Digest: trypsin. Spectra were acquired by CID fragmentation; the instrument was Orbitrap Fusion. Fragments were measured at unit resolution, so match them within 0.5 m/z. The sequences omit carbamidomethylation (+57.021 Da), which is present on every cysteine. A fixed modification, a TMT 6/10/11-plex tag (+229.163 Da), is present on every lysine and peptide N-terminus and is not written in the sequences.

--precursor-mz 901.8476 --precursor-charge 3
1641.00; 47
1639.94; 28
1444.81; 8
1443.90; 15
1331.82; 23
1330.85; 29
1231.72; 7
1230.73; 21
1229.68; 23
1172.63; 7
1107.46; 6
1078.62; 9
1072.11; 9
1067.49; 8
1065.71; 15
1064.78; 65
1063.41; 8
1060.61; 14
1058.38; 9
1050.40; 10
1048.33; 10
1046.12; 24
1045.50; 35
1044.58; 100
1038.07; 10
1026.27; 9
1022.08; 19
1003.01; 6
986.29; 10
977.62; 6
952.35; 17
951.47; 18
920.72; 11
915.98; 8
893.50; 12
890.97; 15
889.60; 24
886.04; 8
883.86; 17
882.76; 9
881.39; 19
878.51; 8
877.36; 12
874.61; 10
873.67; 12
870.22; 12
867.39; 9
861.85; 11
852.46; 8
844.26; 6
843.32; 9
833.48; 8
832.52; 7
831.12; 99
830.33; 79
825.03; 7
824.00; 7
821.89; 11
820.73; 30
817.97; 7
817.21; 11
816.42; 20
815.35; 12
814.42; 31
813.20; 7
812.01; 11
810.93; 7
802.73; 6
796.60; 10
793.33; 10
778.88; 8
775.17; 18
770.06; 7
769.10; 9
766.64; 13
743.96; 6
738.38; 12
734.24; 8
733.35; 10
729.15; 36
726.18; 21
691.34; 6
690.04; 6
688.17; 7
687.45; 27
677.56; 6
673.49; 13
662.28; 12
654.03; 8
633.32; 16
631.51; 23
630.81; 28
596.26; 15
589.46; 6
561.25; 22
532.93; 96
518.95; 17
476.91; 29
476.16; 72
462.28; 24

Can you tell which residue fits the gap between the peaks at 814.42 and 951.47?
Spacing 137.05 -> histidine (H), residue mass 137.06.

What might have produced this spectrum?
TIELGAHLPVITGQPTLATPTSTR
ID confidence: 99%
Also possible: none found

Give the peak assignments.
| m/z | ion |
|---|---|
| 476.16 | b7++ |
| 532.93 | b8++ |
| 561.25 | y5 |
| 662.28 | y6 |
| 687.45 | b11++ |
| 729.15 | b12-H2O++ |
| 733.35 | y7 |
| 738.38 | b12++ |
| 766.64 | b13++ |
| 796.60 | b6-H2O |
| 814.42 | b6 |
| 815.35 | b6 isotope |
| 820.73 | y16++ |
| 830.33 | b14++ |
| 870.22 | b15-H2O++ |
| 877.36 | y17++ |
| 920.72 | b16-H2O++ |
| 951.47 | b7 |
| 986.29 | b17++ |
| 1022.08 | b18++ |
| 1044.58 | y10 |
| 1045.50 | y10 isotope |
| 1064.78 | b8 |
| 1065.71 | b8 isotope |
| 1072.11 | b19++ |
| 1172.63 | y11 |
| 1229.68 | y12 |
| 1230.73 | y12 isotope |
| 1330.85 | y13 |
| 1331.82 | y13 isotope |
| 1443.90 | y14 |
| 1444.81 | y14 isotope |
| 1639.94 | y16 |

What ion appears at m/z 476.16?
The ion b7++ gives the peak at m/z 476.16; it corresponds to the first 7 residues (TIELGAH), charge 2+.